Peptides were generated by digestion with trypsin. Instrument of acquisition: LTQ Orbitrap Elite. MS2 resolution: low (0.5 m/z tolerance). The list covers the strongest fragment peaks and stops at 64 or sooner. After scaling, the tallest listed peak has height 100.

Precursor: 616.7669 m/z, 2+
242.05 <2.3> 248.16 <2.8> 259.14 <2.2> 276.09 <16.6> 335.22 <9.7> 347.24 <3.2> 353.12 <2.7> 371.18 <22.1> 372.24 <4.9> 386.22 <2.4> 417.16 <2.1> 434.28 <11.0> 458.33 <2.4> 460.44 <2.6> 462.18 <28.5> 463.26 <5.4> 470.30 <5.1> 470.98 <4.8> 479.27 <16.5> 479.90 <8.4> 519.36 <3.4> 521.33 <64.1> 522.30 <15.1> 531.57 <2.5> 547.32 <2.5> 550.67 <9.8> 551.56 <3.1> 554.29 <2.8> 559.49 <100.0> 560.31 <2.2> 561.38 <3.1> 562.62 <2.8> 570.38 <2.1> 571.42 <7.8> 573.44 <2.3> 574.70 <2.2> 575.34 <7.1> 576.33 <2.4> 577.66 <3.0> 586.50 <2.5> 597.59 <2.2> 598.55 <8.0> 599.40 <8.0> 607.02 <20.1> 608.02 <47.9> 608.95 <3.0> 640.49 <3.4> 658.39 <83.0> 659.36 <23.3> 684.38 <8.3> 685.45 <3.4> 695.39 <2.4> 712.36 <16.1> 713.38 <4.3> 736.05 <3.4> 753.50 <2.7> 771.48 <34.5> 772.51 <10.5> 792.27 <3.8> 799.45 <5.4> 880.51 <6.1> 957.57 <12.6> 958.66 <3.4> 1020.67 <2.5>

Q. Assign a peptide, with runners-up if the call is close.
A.
1) DC(+57.02)WLHSVC(+57.02)R (prob. 99%)

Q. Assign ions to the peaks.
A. a2 248.16, b2 276.09, y2 335.22, y6^2+ 386.22, y3 434.28, b3 462.18, b3 13C 463.26, y7^2+ 479.27, y4 521.33, y4 13C 522.30, a4 547.32, y8^2+ 559.49, b4 575.34, b4 13C 576.33, parent-H2O^2+ 608.02, y5 658.39, y5 13C 659.36, a5 684.38, b5 712.36, b5 13C 713.38, y6-H2O 753.50, y6 771.48, y6 13C 772.51, b6 799.45, b7-H2O 880.51, y7 957.57, y7 13C 958.66